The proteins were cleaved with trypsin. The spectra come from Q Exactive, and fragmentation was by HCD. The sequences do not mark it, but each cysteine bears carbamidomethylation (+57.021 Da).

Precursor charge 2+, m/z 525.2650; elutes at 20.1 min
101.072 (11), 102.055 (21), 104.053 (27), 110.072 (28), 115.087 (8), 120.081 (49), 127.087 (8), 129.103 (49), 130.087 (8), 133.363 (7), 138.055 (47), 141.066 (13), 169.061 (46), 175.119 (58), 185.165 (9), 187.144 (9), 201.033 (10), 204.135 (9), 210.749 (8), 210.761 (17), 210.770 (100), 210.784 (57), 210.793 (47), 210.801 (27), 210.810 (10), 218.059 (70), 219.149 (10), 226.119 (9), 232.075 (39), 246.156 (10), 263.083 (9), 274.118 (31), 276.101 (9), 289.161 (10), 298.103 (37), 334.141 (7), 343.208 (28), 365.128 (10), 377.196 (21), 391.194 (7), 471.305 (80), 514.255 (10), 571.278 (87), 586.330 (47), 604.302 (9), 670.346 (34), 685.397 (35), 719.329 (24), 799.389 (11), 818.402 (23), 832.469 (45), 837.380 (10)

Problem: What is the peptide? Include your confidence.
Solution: GCFVDKPAR
Confidence in the match: 0.99

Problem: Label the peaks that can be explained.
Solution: 120.081 -> immonium F, 175.119 -> y1, 218.059 -> b2, 246.156 -> y2, 343.208 -> y3, 365.128 -> b3, 471.305 -> y4, 586.330 -> y5, 685.397 -> y6, 832.469 -> y7
Probably co-isolated: ACVDTVDGGR (2+), giving 232.075 -> b2, 289.161 -> y3, 604.302 -> y6, 719.329 -> y7, 818.402 -> y8